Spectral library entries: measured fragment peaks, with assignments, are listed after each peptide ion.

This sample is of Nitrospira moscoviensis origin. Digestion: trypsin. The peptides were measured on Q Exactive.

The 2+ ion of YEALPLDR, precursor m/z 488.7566
  [70.065,31%] [immonium P]
  [72.081,14%]
  [72.523,9%]
  [72.528,4%]
  [84.045,9%] [immonium E-H2O]
  [84.081,15%]
  [86.097,85%] [immonium L/I]
  [87.056,8%]
  [88.039,5%] [immonium D]
  [101.071,4%]
  [102.055,8%] [immonium E]
  [112.087,5%] [immonium R-NH3]
  [113.059,5%]
  [115.050,8%]
  [119.049,3%]
  [120.080,4%]
  [129.102,17%]
  [130.049,4%]
  [130.085,6%]
  [136.075,100%] [immonium Y]
  [147.044,3%]
  [147.112,12%]
  [153.601,3%]
  [157.133,18%] [int AL-CO]
  [167.055,3%]
  [173.128,4%]
  [175.118,46%] [y1]
  [183.149,5%]
  [185.127,5%] [int AL]
  [200.138,3%]
  [201.122,4%]
  [202.085,6%]
  [209.066,3%]
  [228.133,6%]
  [244.164,9%]
  [245.982,3%]
  [250.643,8%] [y4^2+]
  [258.143,3%]
  [263.878,3%]
  [263.991,4%]
  [265.117,42%] [a2]
  [273.118,3%] [y2-NH3]
  [293.111,43%] [b2]
  [319.194,9%]
  [361.793,3%]
  [363.788,7%]
  [364.148,17%] [b3]
  [379.803,3%]
  [381.797,15%]
  [412.626,3%]
  [418.994,13%]
  [426.796,7%]
  [470.386,3%]
  [483.252,11%] [y4-NH3]
  [500.279,44%] [y4]
  [506.267,3%]
  [546.320,6%]
  [613.361,8%] [y5]
  [662.342,4%]
  [684.400,34%] [y6]
  [748.383,11%]
  [813.435,8%] [y7]
  [814.455,4%]
  [836.339,3%]
Certainty: 0.99

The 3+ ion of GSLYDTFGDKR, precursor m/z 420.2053
  [87.100,7%]
  [99.055,15%]
  [101.071,7%]
  [104.053,4%]
  [110.071,10%]
  [112.087,6%] [immonium R-NH3]
  [116.070,5%]
  [117.066,19%] [a2]
  [119.049,8%]
  [120.080,36%] [immonium F]
  [127.086,11%]
  [129.066,5%]
  [129.102,40%]
  [130.086,14%]
  [136.075,100%] [immonium Y]
  [143.117,8%]
  [145.060,15%] [b2]
  [147.112,23%]
  [149.023,11%]
  [155.081,5%]
  [155.117,4%]
  [157.097,8%]
  [158.091,7%] [y1-NH3]
  [171.137,4%]
  [173.128,36%] [int SL-CO]
  [175.118,39%] [y1]
  [183.111,6%] [int SL-H2O]
  [187.143,13%]
  [189.085,5%] [int DT-CO]
  [197.128,5%]
  [201.122,6%] [int SL]
  [207.112,5%]
  [212.139,5%]
  [217.081,6%] [int DT]
  [221.127,9%] [int TF-CO]
  [228.132,6%]
  [233.091,8%]
  [240.133,9%] [b3-H2O]
  [246.179,4%]
  [249.122,4%] [int TF]
  [249.158,19%]
  [251.101,17%] [int YD-CO]
  [276.165,8%]
  [279.096,18%] [int YD]
  [303.212,72%] [y2]
  [311.667,8%] [y5^2+]
  [312.175,19%]
  [362.190,6%] [y6^2+]
  [371.238,4%]
  [380.142,5%] [int YDT]
  [410.701,4%] [y7-H2O^2+]
  [418.240,6%] [y3]
  [475.264,23%] [y4]
  [491.243,6%]
  [500.281,6%]
  [501.235,8%] [y8^2+]
  [611.317,4%]
  [622.327,21%] [y5]
  [623.319,10%]
  [682.350,5%]
  [686.356,6%]
  [723.373,20%] [y6]
  [838.403,16%] [y7]
  [1001.444,4%]
Certainty: 0.99

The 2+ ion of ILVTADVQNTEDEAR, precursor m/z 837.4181
  [127.495,13%]
  [153.597,16%]
  [160.811,13%]
  [175.118,27%] [y1]
  [197.600,14%]
  [199.179,71%] [a2]
  [227.174,100%] [b2]
  [246.156,36%] [y2]
  [301.054,19%]
  [375.198,27%] [y3]
  [387.184,15%] [int VTAD]
  [470.404,18%]
  [577.829,15%]
  [720.317,16%] [y6]
  [834.356,28%] [y7]
  [962.418,41%] [y8]
  [1061.495,29%] [y9]
  [1176.510,33%] [y10]
  [1247.547,39%] [y11]
  [1348.591,48%] [y12]
  [1447.654,26%] [y13]
Certainty: 0.99

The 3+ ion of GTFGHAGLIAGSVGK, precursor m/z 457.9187
  [96.045,12%]
  [101.072,25%]
  [102.056,20%]
  [104.054,13%]
  [110.072,75%] [immonium H]
  [113.071,25%]
  [120.081,61%] [immonium F]
  [129.103,100%] [y1-H2O]
  [130.087,24%] [y1-NH3]
  [131.082,36%] [a2]
  [136.076,60%]
  [141.103,11%]
  [147.113,40%] [y1]
  [157.134,19%]
  [159.077,26%] [b2]
  [166.062,27%]
  [169.134,17%]
  [173.129,16%]
  [175.119,43%]
  [186.124,23%] [y2-H2O]
  [195.088,10%]
  [197.129,12%]
  [199.181,10%]
  [204.135,73%] [y2]
  [207.114,24%]
  [209.104,12%]
  [214.156,37%]
  [215.140,75%]
  [225.110,41%]
  [226.117,13%]
  [227.089,11%]
  [227.630,12%]
  [235.108,26%]
  [237.110,10%]
  [243.133,24%]
  [244.166,41%]
  [254.150,11%]
  [255.121,56%]
  [260.198,20%]
  [267.121,10%]
  [303.204,23%] [y3]
  [331.234,12%]
  [342.157,14%] [int FGH]
  [343.204,15%]
  [390.235,16%] [y4]
  [396.224,11%]
  [402.273,14%]
  [414.237,12%]
  [447.258,44%] [y5]
  [454.254,26%]
  [518.295,59%] [y6]
  [557.340,11%]
  [567.338,25%]
  [583.303,14%]
  [601.308,11%]
  [628.281,14%] [b7]
  [631.376,12%] [y7]
  [673.427,48%]
  [674.347,10%]
  [680.424,14%]
  [713.377,15%] [a8]
  [723.362,16%] [b8-H2O]
  [741.371,31%] [b8]
  [802.472,24%]
Certainty: 0.99